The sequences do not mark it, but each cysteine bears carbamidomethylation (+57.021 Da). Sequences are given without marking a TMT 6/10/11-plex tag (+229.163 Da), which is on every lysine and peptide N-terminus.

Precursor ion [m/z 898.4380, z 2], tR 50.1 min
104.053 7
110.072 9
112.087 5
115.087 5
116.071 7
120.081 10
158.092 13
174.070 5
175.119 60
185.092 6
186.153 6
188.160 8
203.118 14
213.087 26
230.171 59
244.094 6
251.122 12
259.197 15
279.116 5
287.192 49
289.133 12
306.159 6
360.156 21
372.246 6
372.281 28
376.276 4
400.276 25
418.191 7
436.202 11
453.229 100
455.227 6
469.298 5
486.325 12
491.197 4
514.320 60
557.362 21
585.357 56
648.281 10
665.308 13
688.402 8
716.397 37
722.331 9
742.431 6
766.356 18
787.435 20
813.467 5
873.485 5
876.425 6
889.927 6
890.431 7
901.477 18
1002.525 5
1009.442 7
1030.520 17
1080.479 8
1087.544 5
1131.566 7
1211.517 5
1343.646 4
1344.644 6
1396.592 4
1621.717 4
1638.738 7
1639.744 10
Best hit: GLNAMANETPDFMR
Match probability: 0.99
PTMs: only the fixed ones | Error: +1.0 ppm | Intensity explained: 86% | Backbone bonds with an ion: 12 of 13
Ion assignments: y1 = 175.119, y2 = 306.159, y3 = 453.229, y5 = 665.308, y6 = 766.356, y8 = 1009.442, y9 = 1080.479, y10 = 1211.517, y12 = 1396.592, b1 = 287.192, b2 = 400.276, b3 = 514.320, b4 = 585.357, b5 = 716.397, b6 = 787.435, b7 = 901.477, b8 = 1030.520, b9 = 1131.566, b11 = 1343.646, y1-NH3 = 158.092, y2-NH3 = 289.133, y3-NH3 = 436.202, y5-NH3 = 648.281, a1 = 259.197, a2 = 372.281, a3 = 486.325, a4 = 557.362, a5 = 688.402, a7 = 873.485, a8 = 1002.525, parent-NH3(2+) = 889.927, int. PD-CO = 185.092, int. PD = 213.087, int. NE = 244.094, int. FM-CO = 251.122, int. FM = 279.116, int. PDF = 360.156, int. PDFM = 491.197, imm(M) = 104.053, imm(R-NH3) = 112.087, imm(F) = 120.081, intact tag = 230.171, parent-NH3(2+) M+1 = 890.431, b11 M+1 = 1344.644

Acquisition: Sampled organism(s): Mus musculus. Experimental condition: strain: C57BL/6 background; material: tibialis anterior muscle; health: mixed: healthy and Duchenne muscular dystrophy models; time: 16 weeks of age; multiplexed genotypes: wild type, mdx, mdx52 (3 mice each); fraction: IEF fraction 40. Protein digestion was performed with trypsin. Run on Q Exactive, fragmented with HCD.